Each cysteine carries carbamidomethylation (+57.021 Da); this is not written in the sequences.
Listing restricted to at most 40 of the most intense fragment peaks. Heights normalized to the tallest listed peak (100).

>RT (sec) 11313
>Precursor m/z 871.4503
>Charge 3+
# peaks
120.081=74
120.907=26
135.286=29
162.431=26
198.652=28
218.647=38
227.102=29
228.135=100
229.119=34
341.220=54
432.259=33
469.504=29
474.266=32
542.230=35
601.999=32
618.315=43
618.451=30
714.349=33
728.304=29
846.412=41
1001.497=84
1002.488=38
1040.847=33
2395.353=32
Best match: LNLLNQLDNFSFSFIDLADREK [0.60] / none of these [0.40]
Fragment matches:
  432.259 y3
  618.315 y5
  714.349 y12++
  228.135 b2
  341.220 b3
  120.081 immonium F

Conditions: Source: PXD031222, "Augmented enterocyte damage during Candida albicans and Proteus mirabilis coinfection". Organisms in this study: Candida albicans and Proteus mirabilis HI4320. The sample: strain: HI4320; medium: KBM cell culture medium; treatment: none (unconditioned medium); time: 5 h. Protease: trypsin. These spectra were measured on Q Exactive HF.